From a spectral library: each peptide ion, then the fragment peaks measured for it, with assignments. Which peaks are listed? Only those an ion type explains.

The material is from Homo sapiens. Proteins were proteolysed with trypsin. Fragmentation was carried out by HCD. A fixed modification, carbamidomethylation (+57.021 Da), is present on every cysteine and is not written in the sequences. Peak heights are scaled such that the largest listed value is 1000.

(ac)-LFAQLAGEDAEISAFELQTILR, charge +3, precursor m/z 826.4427
- 1177.654 | 994 [y10]
- 1090.626 | 413 [y9]
- 1019.589 | 1000 [y8]
- 987.475 | 202 [b9]
- 887.457 | 950 [y16-H2O 2+]
- 872.522 | 592 [y7]
- 743.484 | 492 [y6]
- 686.396 | 337 [b6]
- 630.393 | 365 [y5]
- 615.351 | 670 [b5]
- 502.335 | 310 [y4]
- 502.264 | 536 [b4]
- 401.286 | 186 [y3]
- 374.206 | 198 [b3]
- 316.112 | 161 [internal EDA]
- 313.187 | 161 [internal AQL]
- 303.171 | 297 [b2]
- 302.096 | 87 [internal GED]
- 288.201 | 261 [y2]
- 285.160 | 247 [b2-H2O]
- 275.171 | 306 [a2]
- 242.148 | 172 [internal LAG]
- 175.119 | 580 [y1]
Conf.: 99%

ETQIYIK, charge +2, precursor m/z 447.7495
- 664.403 | 147 [y5]
- 647.377 | 239 [y5-NH3]
- 617.293 | 54 [b5-H2O]
- 536.345 | 444 [y4]
- 454.230 | 272 [b4-H2O]
- 423.260 | 1000 [y3]
- 405.215 | 24 [internal QIY]
- 341.146 | 622 [b3-H2O]
- 277.155 | 137 [internal IY]
- 260.197 | 369 [y2]
- 249.160 | 166 [internal IY-CO]
- 242.187 | 45 [y2-H2O]
- 230.113 | 28 [internal TQ]
- 213.087 | 145 [b2-H2O]
- 212.103 | 35 [internal TQ-H2O]
- 203.103 | 36 [a2]
- 147.113 | 500 [y1]
- 136.076 | 87 [Imm-Y]
- 130.086 | 246 [y1-NH3]
- 129.102 | 178 [y1-H2O]
Conf.: 99%

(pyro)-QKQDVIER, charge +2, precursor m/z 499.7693
- 759.403 | 968 [y6]
- 742.377 | 396 [y6-NH3]
- 631.344 | 1000 [y5]
- 614.325 | 64 [y5-NH3]
- 582.294 | 177 [b5]
- 516.319 | 727 [y4]
- 491.260 | 812 [p-NH3 2+]
- 490.762 | 350 [p-H2O 2+]
- 483.223 | 321 [b4]
- 417.248 | 938 [y3]
- 371.199 | 271 [y6-H2O 2+]
- 368.196 | 238 [b3]
- 351.170 | 85 [b3-NH3]
- 350.184 | 283 [b3-H2O]
- 304.163 | 629 [y2]
- 257.161 | 48 [internal KQ]
- 240.136 | 782 [b2]
- 222.125 | 302 [b2-H2O]
- 175.120 | 587 [y1]
Conf.: 99%